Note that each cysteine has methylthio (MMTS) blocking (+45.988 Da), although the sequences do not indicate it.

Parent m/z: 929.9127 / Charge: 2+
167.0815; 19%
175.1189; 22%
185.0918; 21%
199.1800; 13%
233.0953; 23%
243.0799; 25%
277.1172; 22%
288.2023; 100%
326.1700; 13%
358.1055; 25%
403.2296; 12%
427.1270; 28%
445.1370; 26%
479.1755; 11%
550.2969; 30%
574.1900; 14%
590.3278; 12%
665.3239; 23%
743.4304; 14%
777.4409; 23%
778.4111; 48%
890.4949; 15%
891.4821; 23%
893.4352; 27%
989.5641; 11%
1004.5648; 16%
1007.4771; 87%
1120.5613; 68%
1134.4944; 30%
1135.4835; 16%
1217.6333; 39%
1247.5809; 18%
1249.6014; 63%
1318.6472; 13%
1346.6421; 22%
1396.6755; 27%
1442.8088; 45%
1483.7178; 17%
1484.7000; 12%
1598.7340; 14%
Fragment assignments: {"y1 +R": 175.1189, "y2 +L": 288.2023, "y3 +D": 403.2296, "y4 +F": 550.2969, "y5 +D": 665.3239, "y6 +L": 778.4111, "y7 +D": 893.4352, "y8 +N": 1007.4771, "y9 +I": 1120.5613, "y10 +E": 1249.6014, "y11 +F": 1396.6755, "y12 +S": 1483.7178, "y13 +D": 1598.7340, "b2-18": 243.0799, "b3-18": 358.1055, "b4-18": 445.1370, "a2": 233.0953, "int(FE)": 277.1172, "int(DSFE)": 479.1755}
Peptide matches:
#1 EMDSFEINDLDFDLR 0.99
Elemental formula: C80H119N19O30S; Calculated mass: 1857.8091 Da; Precursor error: +0.9 ppm; Explained intensity: 62%; Cleavages seen: 13 of 14; From protein: ATP-dependent permease PDR12 (PDR12, Q02785); Residues: 78-92; Observed mass: 1857.811 Da; Residues whose order the peaks leave open: E1-M2

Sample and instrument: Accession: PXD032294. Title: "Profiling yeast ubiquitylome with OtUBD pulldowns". The sample material stems from Saccharomyces cerevisiae. Protease used: trypsin. The spectra were recorded on Q Exactive.